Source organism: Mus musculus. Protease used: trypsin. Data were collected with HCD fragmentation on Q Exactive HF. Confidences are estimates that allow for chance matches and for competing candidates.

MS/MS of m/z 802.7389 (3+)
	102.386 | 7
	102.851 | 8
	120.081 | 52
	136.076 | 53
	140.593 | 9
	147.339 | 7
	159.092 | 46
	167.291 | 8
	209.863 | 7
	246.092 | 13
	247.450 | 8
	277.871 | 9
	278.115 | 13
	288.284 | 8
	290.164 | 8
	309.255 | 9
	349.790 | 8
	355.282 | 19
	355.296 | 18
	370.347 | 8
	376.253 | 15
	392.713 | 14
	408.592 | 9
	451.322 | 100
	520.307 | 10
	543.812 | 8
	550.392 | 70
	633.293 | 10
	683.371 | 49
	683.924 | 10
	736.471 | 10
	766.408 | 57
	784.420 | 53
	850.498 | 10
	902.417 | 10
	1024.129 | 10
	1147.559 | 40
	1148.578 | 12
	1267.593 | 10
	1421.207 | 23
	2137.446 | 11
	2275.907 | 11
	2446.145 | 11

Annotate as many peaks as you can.
y1 +K(tmtpro) 451.322; y2 +V 550.392; y3 +W 736.471; b1 +(tmtpro)-A 376.253; b3 +SG 520.307; b4 +Y 683.371; b5 +T 784.420; b8 +FTD 1147.559; b5-H2O 766.408; internal NM 246.092; internal YN 278.115; imm F 120.081; imm Y 136.076; imm W 159.092

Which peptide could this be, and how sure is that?
1. (tmtpro)-ASGYTFTDYNMDWVK(tmtpro): very strong, 99%

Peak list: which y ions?
y1, y2 and y3.